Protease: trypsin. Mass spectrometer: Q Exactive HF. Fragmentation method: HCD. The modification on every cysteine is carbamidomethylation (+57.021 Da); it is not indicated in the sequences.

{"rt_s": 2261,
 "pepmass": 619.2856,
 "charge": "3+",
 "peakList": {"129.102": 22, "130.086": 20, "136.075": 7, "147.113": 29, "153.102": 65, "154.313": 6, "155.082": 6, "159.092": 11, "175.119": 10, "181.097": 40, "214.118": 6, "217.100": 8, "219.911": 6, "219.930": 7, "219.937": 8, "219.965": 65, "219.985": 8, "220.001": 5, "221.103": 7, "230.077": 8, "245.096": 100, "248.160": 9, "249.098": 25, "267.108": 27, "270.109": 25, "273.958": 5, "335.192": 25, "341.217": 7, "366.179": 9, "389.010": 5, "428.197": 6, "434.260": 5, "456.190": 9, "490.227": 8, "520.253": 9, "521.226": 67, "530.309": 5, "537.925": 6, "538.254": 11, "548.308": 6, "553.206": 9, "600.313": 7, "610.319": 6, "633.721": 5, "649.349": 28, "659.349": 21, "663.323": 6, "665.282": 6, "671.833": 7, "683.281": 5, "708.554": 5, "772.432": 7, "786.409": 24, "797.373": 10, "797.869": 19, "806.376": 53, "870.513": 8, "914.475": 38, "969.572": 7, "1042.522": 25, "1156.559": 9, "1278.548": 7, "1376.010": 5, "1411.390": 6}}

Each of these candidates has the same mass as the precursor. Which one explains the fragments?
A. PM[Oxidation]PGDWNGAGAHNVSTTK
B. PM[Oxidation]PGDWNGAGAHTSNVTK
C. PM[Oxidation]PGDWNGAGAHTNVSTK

Answer: C
Compare the matched b and y ions: 10 for A, 11 for B and 13 for C.

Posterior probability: 0.98
Fragment ions: 245.096 = b2, 806.376 = y16++, 181.097 = b2-CH4SO, 914.475 = y9, 147.113 = y1, 649.349 = y6, 270.109 = internal PGD, 1042.522 = y11, 335.192 = y3, 786.409 = y7, 129.102 = y1-H2O, 130.086 = y1-NH3, 797.869 = y16-NH3++, 159.092 = y3-H2O++, 797.373 = y16-H2O++, 248.160 = y2, 456.190 = internal PGDW, 1156.559 = y12, 217.100 = a2, 671.833 = y13++, 548.308 = y5, 155.082 = internal PG, 214.118 = internal NV, 663.323 = y13-NH3++, 434.260 = y4